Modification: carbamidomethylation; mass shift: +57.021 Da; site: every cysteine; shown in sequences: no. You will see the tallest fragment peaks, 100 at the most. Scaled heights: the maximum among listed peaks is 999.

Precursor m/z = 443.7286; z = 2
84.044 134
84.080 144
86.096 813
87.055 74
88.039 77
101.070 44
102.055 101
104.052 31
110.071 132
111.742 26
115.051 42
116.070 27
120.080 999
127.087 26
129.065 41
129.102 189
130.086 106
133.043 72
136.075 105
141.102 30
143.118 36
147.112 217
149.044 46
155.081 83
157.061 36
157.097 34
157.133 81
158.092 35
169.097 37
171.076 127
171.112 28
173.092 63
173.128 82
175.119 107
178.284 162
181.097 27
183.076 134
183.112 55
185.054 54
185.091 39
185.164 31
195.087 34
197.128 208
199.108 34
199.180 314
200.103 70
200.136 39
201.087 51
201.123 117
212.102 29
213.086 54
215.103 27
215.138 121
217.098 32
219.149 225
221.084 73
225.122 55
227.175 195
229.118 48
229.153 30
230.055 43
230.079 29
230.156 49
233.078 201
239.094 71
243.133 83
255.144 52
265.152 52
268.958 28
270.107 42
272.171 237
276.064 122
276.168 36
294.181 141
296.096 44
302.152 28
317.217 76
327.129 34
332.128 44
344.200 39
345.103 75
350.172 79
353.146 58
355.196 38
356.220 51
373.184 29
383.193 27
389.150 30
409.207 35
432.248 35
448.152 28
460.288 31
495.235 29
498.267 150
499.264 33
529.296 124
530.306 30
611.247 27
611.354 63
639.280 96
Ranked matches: {"ELDPDGLK": 0.95}
PTMs: none | Formula: C38H63N9O15 | Share of listed intensity explained: 26% | Bond coverage: 5 of 7 | Protein: Protein OS-9 (OS9, Q13438) | Location: 474-481 | Species: Homo sapiens | Neutral mass: 885.443 Da
Marked peaks: 86.096 -> L/I immonium | 147.112 -> y1 | 129.102 -> y1-H2O | 84.080 -> K-NH3 immonium | 84.044 -> E-H2O immonium | 529.296 -> y5 | 215.138 -> a2 | 130.086 -> y1-NH3 | 102.055 -> a1 | 243.133 -> b2 | 88.039 -> D immonium | 317.217 -> y3 | 225.122 -> b2-H2O | 265.152 -> y5++ | 432.248 -> y4

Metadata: The sample was sourced from Homo sapiens. Recorded for this sample: material: conditioned medium; strain: leader subpopulation. Proteins were digested with trypsin. For these measurements the instrument was Thermo Orbitrap Fusion Lumos Tribrid and fragmentation was done by HCD.